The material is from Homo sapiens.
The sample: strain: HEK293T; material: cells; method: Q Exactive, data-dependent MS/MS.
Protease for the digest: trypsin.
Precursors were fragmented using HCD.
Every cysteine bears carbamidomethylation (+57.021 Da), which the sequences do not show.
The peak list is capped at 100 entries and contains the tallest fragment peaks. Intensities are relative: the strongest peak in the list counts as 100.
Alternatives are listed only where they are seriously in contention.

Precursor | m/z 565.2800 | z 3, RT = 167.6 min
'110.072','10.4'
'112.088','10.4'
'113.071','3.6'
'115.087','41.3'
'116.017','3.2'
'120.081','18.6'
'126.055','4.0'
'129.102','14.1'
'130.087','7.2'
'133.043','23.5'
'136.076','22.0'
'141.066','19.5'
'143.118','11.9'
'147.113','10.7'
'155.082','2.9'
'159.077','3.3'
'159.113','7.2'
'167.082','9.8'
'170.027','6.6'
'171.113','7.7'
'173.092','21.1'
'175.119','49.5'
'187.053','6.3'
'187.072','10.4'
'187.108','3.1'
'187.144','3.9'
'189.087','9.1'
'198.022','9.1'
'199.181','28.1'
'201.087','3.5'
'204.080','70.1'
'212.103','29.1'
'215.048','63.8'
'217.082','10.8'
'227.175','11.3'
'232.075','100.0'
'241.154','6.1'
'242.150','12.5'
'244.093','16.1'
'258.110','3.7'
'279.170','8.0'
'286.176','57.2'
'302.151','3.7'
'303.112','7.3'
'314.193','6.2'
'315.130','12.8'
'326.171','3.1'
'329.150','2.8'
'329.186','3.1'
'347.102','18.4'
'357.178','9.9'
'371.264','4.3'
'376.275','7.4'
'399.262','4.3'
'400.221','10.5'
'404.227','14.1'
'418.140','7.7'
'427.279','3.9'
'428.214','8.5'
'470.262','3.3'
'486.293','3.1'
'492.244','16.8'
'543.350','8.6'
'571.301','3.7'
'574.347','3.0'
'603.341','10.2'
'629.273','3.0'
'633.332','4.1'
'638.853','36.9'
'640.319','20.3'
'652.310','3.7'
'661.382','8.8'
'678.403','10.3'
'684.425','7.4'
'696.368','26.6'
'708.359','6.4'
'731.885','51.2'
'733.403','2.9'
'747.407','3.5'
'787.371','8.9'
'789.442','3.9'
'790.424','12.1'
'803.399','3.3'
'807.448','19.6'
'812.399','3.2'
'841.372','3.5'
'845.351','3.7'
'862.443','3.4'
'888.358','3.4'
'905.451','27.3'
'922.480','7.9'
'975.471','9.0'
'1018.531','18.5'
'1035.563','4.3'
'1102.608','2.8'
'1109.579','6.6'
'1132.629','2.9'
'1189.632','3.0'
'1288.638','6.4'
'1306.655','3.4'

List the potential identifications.
ACADAGLLDESFLRR (confident)

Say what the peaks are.
175.119 y1 | 678.403 y5 | 807.448 y6 | 404.227 y6++ | 922.480 y7 | 1035.563 y8 | 603.341 y10++ | 638.853 y11++ | 696.368 y12++ | 731.885 y13++ | 232.075 b2 | 303.112 b3 | 418.140 b4 | 314.193 y2-NH3 | 427.279 y3-NH3 | 574.347 y4-NH3 | 661.382 y5-NH3 | 789.442 y6-H2O | 790.424 y6-NH3 | 905.451 y7-NH3 | 1018.531 y8-NH3 | 204.080 a2 | 143.118 int(GL-CO) | 159.077 int(AD-CO) | 171.113 int(GL) | 187.072 int(AD) | 189.087 int(ES-CO) | 199.181 int(LL-CO) | 217.082 int(ES) | 227.175 int(LL) | 242.150 int(AGL) | 244.093 int(DAG) | 258.110 int(ADA) | 315.130 int(ADAG) | 347.102 int(CAD) | 357.178 int(DAGL) | 112.088 Imm-R-NH3 | 120.081 Imm-F | 133.043 Imm-C(cam)